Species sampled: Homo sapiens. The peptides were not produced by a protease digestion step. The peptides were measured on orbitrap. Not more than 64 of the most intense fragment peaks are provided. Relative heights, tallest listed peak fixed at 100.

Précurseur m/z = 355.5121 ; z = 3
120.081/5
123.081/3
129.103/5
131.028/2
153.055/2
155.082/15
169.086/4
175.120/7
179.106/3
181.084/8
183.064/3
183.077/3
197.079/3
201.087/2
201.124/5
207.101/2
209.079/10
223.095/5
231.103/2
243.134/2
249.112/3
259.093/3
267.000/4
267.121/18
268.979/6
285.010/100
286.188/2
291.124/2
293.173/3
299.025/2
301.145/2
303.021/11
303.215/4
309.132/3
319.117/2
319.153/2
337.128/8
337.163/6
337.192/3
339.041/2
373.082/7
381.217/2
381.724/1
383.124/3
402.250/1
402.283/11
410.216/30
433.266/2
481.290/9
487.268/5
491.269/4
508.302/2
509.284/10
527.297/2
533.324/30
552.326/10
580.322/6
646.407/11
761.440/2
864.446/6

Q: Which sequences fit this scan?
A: {"EACDIMVKR": "confident"}

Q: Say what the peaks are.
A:
y1 175.120
b2-18 183.077
b2 201.087
y2-17 286.188
y2 303.215
y3 402.283
y4 533.324
y5 646.407
y6 761.440
y7 864.446

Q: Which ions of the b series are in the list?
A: b2.

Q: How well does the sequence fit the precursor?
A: Taking 355.5124 as the calculated m/z, the error equals -0.9 ppm.